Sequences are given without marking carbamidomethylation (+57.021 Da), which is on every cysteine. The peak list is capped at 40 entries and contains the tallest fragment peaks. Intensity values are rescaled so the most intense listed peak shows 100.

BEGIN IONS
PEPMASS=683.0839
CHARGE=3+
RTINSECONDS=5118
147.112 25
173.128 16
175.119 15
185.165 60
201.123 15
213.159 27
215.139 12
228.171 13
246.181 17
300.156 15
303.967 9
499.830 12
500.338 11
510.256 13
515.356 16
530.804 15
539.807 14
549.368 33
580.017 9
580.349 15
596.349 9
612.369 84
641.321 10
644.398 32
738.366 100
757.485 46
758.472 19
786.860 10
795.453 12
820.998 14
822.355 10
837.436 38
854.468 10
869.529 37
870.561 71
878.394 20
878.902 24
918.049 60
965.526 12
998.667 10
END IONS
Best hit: LVPPSVELDVKLIEGLVVK [99%]
Modifications: none
Molecular formula: C96H167N21O27
Error: -2.0 ppm
Intensity explained: 64%
Bonds covered: 13 of 18
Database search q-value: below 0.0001
Taxon: Mus musculus
Observed mass: 2046.230 Da
Order taken from the database: L1-V2, S5-D9
Peak annotations: 147.112 is y_1, 246.181 is y_2, 173.128 is y_3^2+, 515.356 is y_5, 644.398 is y_6, 757.485 is y_7, 870.561 is y_8, 998.667 is y_9, 499.830 is y_9^2+, 549.368 is y_10^2+, 820.998 is y_15^2+, 869.529 is y_16^2+, 580.017 is y_16^3+, 918.049 is y_17^2+, 612.369 is y_17^3+, 213.159 is b_2, 795.453 is b_15^2+, 228.171 is y_2-H2O, 580.349 is b_11-H2O^2+, 185.165 is a_2, 300.156 is internal IEG, 510.256 is internal PPSVE

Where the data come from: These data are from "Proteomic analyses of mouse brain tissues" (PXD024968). Taxon: Mus musculus. Proteins were cut into peptides with trypsin. The fragmentation method was HCD, and the measurements were made on Q Exactive HF.